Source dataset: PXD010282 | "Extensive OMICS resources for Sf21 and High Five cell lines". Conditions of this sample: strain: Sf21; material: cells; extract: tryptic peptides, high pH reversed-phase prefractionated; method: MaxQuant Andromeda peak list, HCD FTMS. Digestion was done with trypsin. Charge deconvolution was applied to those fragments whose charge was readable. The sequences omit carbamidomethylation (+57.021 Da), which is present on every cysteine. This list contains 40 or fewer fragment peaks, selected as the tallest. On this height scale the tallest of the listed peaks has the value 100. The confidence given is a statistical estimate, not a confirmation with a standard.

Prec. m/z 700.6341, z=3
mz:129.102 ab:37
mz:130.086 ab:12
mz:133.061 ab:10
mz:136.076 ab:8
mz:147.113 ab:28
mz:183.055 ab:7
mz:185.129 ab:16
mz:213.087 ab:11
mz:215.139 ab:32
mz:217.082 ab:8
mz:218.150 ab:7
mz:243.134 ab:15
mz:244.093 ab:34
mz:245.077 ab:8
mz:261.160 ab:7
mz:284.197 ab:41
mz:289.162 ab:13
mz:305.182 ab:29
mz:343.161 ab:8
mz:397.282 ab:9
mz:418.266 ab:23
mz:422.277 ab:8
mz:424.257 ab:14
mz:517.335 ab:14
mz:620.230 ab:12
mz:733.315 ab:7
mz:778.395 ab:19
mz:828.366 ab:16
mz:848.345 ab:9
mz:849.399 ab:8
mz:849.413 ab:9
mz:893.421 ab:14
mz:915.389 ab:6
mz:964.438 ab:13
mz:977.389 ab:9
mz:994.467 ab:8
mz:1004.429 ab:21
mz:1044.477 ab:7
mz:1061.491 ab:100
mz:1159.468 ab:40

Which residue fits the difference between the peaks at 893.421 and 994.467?
The match is threonine (T): gap 101.046, residue mass 101.048.

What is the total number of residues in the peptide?
It contains 18 residues.

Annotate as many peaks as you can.
  129.102 y1-H2O
  130.086 y1-NH3
  147.113 y1
  289.162 y5^2+
  620.230 b5
  733.315 b6
  778.395 y7
  848.345 b7
  893.421 y8
  977.389 b8
  994.467 y9

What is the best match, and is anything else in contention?
KDNM[Oxidation]DIDEETDSNTDTIK
Confidence: very strong
Runners-up: -

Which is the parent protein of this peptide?
SFRICE_002823 (SFRICE_002823, A0A2H1V631, Spodoptera frugiperda), residues 824 to 841 (other genes whose proteins hold it: 1).

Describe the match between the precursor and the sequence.
Using the theoretical m/z of 700.6356, one obtains an error of -2.1 ppm.

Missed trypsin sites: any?
1 skipped, after K1.

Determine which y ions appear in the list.
y1, y5, y7, y8 and y9.